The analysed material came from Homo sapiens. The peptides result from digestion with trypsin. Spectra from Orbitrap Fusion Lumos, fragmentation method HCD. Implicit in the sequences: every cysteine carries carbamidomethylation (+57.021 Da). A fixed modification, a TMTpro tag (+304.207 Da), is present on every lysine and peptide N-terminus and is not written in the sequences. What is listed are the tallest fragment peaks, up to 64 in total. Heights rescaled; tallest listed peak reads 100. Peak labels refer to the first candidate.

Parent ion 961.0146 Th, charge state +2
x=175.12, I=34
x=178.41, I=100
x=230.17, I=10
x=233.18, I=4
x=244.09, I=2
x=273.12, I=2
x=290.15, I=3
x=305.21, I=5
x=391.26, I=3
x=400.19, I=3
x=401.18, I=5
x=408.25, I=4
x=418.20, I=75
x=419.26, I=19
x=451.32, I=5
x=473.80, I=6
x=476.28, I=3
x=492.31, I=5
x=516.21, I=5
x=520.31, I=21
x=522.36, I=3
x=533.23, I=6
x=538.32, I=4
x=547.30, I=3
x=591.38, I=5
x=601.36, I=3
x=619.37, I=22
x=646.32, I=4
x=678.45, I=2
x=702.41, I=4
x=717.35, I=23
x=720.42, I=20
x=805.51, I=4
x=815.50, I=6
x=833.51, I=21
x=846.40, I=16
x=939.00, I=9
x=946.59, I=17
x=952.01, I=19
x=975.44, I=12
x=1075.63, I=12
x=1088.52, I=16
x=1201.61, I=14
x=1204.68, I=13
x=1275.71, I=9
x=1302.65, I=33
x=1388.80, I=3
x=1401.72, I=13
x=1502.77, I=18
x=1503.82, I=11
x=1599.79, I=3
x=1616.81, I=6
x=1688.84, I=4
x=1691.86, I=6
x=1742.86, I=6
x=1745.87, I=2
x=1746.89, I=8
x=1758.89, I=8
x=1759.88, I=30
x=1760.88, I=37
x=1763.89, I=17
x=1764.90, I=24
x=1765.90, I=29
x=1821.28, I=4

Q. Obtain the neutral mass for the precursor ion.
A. In daltons, 1920.015, from (m/z − 1.00728) × 2.

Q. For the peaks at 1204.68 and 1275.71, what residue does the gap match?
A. A gap of 71.03 fits alanine (A), residue mass 71.04.

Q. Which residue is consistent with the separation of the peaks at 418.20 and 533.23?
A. Taking the difference yields 115.03, in agreement with aspartate (D), residue mass 115.03.

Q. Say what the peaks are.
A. 175.12 y1, 244.09 int. DQ, 273.12 y2-NH3, 290.15 y2, 305.21 cleaved tag, 391.26 a1, 400.19 y3-H2O, 401.18 y3-NH3, 418.20 y3, 419.26 b1, 492.31 a2, 516.21 y4-NH3, 520.31 b2, 533.23 y4, 591.38 a3, 601.36 b3-H2O, 619.37 b3, 646.32 y5, 702.41 b4-H2O, 717.35 y6, 720.42 b4, 805.51 a5, 815.50 b5-H2O, 833.51 b5, 846.40 y7, 946.59 b6, 952.01 prec-H2O++, 975.44 y8, 1075.63 b7, 1088.52 y9, 1201.61 y10, 1204.68 b8, 1275.71 b9, 1302.65 y11, 1388.80 b10, 1401.72 y12, 1502.77 y13, 1503.82 b11, 1746.89 b13

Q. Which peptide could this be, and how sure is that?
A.
1. NTVTLLEEALDQDR 0.99

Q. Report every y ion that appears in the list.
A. y1, y2, y3, y4, y5, y6, y7, y8, y9, y10, y11, y12 and y13.

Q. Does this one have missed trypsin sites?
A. Zero.